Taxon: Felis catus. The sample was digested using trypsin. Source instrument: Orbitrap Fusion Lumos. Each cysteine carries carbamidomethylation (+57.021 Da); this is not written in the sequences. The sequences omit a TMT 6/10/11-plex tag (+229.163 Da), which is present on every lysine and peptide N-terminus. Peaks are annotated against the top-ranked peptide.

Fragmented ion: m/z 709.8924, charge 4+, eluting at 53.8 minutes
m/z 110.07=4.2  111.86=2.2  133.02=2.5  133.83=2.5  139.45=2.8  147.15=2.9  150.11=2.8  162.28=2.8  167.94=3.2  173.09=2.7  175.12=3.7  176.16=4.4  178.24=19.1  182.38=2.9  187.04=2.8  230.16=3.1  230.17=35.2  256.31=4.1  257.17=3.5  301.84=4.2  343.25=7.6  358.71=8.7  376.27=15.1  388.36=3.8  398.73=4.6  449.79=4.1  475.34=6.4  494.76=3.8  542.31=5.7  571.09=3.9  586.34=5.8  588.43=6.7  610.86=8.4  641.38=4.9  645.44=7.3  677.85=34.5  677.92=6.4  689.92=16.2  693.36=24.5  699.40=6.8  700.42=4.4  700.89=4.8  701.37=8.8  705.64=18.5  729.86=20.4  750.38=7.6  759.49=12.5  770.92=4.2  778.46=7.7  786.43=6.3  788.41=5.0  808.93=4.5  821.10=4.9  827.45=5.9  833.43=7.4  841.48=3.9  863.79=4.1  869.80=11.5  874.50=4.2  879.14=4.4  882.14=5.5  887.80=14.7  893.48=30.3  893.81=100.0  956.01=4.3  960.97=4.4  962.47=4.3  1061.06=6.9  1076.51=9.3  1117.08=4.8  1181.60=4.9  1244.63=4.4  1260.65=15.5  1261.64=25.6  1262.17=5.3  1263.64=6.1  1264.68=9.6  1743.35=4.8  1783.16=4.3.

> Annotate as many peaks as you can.
ion	m/z
whole tag	230.17
b(4) 2+	358.71
y(1)	376.27
b(5)-NH3 2+	398.73
y(2)	475.34
b(3)-H2O	542.31
y(3)	588.43
y(4)	645.44
y(8) 2+	689.92
b(13) 3+	693.36
b(4)-NH3	699.40
precursor-NH3 4+	705.64
b(10) 2+	729.86
b(15) 3+	750.38
y(5)	759.49
b(17) 3+	821.10
y(10) 2+	827.45
y(14) 2+	1061.06
b(16) 2+	1181.60

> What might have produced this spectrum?
* TTQRPLEQCDFKDNGLVK - very strong, 99%

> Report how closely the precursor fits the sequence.
Against the calculated m/z of 709.8953, the error is -4.1 ppm.